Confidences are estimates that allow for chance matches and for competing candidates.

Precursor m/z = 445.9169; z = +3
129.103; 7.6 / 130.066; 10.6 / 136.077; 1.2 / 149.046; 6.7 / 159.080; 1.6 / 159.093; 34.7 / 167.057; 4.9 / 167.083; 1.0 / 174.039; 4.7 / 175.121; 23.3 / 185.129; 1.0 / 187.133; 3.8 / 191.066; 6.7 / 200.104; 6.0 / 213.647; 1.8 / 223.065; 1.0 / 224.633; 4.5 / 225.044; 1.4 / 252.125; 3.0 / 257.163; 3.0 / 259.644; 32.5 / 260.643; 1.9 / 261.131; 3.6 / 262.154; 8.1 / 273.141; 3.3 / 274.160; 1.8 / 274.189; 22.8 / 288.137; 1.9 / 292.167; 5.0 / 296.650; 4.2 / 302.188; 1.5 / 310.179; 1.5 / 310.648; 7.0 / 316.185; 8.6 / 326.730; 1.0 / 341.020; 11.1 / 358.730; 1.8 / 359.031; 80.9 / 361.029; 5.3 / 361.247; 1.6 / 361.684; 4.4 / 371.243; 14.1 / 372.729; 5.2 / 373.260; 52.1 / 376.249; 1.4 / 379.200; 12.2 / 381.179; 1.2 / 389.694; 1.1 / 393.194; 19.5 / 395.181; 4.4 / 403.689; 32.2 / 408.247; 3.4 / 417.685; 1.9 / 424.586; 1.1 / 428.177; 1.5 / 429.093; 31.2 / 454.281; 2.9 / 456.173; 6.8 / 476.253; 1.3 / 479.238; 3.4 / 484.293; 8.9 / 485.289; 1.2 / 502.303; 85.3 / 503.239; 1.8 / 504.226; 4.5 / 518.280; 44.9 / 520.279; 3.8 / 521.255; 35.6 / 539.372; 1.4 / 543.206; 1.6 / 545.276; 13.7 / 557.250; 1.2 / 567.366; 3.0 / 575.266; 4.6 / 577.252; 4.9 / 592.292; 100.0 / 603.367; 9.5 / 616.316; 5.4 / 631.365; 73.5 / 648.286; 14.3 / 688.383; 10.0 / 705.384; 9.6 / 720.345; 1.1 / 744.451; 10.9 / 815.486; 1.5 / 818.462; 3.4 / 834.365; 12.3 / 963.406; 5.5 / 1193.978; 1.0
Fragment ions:
y(1) 175.121
int(LA) 185.129
int(AQ) 200.104
y(4)-H2O(2+) 252.125
b(4)(2+) 259.644
y(4)(2+) 261.131
y(2) 262.154
y(5)-NH3(2+) 288.137
y(5)(2+) 296.650
b(5)(2+) 316.185
b(3) 371.243
b(6)(2+) 372.729
y(3) 393.194
b(7)(2+) 408.247
precursor-CH4SO(3+) 424.586
b(4)-CH4SO 454.281
y(4)-H2O 503.239
y(4)-NH3 504.226
b(4) 518.280
y(4) 521.255
b(5)-CH4SO 567.366
y(5)-NH3 575.266
y(5) 592.292
a(5) 603.367
b(5) 631.365
y(6) 705.384
b(6) 744.451
b(7) 815.486
y(7) 818.462
Potential peptides:
1. RTLM[Oxidation]LLAQMSR (near certain)
Modifications: oxidation on M4; Molecular formula: C55H102N18O16S2; Calculated monoisotopic mass: 1334.7163 Da; Precursor mass error: +9.4 ppm; Bonds covered: 8 of 10; Precursor neutral mass: 1334.729 Da

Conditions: Sample from Homo sapiens. Enzyme: trypsin. MS2 fragmentation method: HCD.